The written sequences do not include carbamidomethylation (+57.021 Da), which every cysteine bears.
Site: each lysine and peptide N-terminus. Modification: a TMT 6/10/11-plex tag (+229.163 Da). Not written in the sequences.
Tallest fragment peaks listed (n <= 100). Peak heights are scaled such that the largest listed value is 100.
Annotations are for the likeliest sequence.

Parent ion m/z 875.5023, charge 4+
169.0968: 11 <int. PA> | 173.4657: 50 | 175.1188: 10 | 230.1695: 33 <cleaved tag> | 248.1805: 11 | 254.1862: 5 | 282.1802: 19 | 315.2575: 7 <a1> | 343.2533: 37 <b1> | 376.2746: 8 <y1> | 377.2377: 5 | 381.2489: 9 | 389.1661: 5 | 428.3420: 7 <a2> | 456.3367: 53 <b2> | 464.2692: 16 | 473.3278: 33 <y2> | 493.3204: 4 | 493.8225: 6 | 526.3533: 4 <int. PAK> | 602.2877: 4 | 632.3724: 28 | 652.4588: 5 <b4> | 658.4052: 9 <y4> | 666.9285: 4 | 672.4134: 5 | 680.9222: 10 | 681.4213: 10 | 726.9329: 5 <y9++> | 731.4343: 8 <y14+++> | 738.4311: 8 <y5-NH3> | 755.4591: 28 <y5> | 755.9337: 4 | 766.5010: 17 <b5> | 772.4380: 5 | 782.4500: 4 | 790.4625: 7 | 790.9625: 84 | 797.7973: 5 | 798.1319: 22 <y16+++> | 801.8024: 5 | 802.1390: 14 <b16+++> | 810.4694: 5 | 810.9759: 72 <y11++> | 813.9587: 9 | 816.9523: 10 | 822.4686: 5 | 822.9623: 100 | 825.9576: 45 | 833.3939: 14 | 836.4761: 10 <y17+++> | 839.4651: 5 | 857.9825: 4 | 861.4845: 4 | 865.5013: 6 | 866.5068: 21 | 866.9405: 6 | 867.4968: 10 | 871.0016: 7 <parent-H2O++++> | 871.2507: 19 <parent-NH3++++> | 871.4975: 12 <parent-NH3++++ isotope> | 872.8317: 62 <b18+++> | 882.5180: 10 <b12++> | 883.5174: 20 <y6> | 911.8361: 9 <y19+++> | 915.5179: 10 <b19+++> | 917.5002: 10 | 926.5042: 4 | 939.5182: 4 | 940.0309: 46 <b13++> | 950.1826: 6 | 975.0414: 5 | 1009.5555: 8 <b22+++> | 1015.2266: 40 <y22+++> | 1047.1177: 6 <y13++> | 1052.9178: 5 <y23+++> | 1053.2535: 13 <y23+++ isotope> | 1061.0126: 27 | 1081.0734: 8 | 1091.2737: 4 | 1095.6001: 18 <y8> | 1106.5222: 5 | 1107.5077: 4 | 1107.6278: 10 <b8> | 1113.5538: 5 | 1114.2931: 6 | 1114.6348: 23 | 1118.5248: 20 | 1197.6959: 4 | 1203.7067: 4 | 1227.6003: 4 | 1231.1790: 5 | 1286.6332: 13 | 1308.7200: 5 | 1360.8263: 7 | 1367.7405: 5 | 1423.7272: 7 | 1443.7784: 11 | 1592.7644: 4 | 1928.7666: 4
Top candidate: LIPVNPEDAEVKDPAKPDQPGQPK (0.99)
Modified residues: only the fixed ones; Molecular formula: C146[13C]16H264N34[15N]4O46; Theoretical neutral mass: 3497.9905 Da; Share of listed intensity explained: 47%; Source protein: tRNA ligase (CTHT_0034810, G0S6G2); Taxon: Chaetomium thermophilum; Measured neutral mass: 3497.980 Da; Order not fixed by the main ion series: P3-V4, P6-E7, A9-E10, P14-A15, P17-D18, G21-Q22

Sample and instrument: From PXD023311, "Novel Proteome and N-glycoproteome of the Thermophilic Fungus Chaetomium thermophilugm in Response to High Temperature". The sample was prepared from Thermochaetoides thermophila. Conditions of this sample: strain: CGMCC 3.17990; material: mycelium; medium: CCM medium; time: 3 days growth; temperature: 30, 50 and 55 °C mixed in one TMT set; fraction: 16. Peptides were produced with trypsin as the protease. Acquisition details: instrument Q Exactive Plus, fragmentation HCD.